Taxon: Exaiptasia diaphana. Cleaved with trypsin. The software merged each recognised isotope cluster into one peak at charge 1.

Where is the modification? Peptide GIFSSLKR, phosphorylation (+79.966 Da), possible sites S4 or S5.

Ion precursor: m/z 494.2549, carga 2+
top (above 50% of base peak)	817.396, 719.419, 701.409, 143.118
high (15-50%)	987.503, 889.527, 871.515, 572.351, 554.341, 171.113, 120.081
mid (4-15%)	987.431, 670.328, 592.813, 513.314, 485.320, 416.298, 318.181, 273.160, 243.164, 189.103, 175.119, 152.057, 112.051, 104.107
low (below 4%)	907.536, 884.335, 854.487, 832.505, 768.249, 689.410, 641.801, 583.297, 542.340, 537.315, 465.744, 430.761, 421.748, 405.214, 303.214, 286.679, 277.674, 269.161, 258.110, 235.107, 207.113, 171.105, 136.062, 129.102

A fit to b4 at 405.214 and y4 at 583.297 is obtained with S5 and not with S4. Result: site S5, GIFSS[+79.9663]LKR.

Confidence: 0.99
Assignments:
120.081 immonium F
143.118 a2
171.113 b2
175.119 y1
207.113 internal FS-CO
235.107 internal FS
243.164 y4-H3PO4 2+
286.679 y5-H3PO4 2+
303.214 y2
318.181 b3
405.214 b4
416.298 y3
465.744 y7 2+
485.320 y4-H3PO4
572.351 y5-H3PO4
583.297 y4
670.328 y5
719.419 y6-H3PO4
817.396 y6
832.505 y7-H3PO4
987.503 p